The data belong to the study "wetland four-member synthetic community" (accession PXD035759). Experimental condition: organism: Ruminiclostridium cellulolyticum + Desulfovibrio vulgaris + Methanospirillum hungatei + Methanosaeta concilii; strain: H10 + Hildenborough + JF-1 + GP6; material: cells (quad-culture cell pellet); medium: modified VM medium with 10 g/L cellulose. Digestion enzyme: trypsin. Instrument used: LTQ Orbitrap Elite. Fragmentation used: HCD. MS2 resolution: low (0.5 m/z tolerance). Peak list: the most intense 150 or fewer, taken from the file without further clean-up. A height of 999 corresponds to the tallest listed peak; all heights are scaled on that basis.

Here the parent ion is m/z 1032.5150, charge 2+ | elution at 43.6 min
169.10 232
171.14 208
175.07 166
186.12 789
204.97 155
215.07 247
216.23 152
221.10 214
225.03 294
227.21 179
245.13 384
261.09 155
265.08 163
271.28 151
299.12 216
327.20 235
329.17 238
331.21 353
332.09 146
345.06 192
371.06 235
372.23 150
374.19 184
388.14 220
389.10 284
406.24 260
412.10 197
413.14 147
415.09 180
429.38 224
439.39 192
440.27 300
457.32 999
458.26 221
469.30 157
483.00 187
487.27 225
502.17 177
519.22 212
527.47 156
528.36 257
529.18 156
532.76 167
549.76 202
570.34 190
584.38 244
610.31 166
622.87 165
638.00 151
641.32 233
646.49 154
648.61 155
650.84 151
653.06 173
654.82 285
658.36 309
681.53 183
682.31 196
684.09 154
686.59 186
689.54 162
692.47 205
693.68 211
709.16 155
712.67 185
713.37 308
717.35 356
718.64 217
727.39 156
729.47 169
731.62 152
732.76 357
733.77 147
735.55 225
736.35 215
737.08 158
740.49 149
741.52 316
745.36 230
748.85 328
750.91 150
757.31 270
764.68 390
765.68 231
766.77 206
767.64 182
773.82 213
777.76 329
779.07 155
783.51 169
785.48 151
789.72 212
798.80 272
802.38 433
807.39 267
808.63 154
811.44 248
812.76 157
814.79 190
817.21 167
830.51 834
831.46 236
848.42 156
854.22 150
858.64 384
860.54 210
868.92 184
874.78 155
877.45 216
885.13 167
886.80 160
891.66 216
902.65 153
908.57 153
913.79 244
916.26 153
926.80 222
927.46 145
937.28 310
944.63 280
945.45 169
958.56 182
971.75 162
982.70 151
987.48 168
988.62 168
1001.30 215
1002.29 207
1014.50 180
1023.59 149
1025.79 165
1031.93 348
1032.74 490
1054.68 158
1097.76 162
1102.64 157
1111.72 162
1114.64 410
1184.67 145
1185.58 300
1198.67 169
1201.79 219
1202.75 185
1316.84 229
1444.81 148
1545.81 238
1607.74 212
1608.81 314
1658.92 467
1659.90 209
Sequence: KTNLPYINGLSDQTLGQSD
How sure: confident
Modifications: none
Formula: C88H142N24O33
Mass error: -0.8 ppm
Bond coverage: 10 of 18
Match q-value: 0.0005
From protein: Peptidase S74 domain-containing protein (Ccel_1519, B8I245)
Position in protein: 204-222
Species: Ruminiclostridium cellulolyticum
Peptide ends: one end was not made by the enzyme
Matched peaks: 221.10 = y2 | 327.20 = b3-NH3 | 388.14 = y4-H2O | 406.24 = y4 | 439.39 = b4-H2O | 440.27 = b4-NH3 | 457.32 = b4 | 458.26 = b4 M+1 | 519.22 = y5 | 717.35 = b6 | 830.51 = b7 | 831.46 = b7 M+1 | 858.64 = b16++ | 927.46 = b8-NH3 | 944.63 = b8 | 945.45 = b8 M+1 | 1023.59 = parent-H2O++ | 1114.64 = b10 | 1184.67 = b11-NH3 | 1444.81 = b13 | 1545.81 = b14 | 1607.74 = y15 | 1658.92 = b15 | 1659.90 = b15 M+1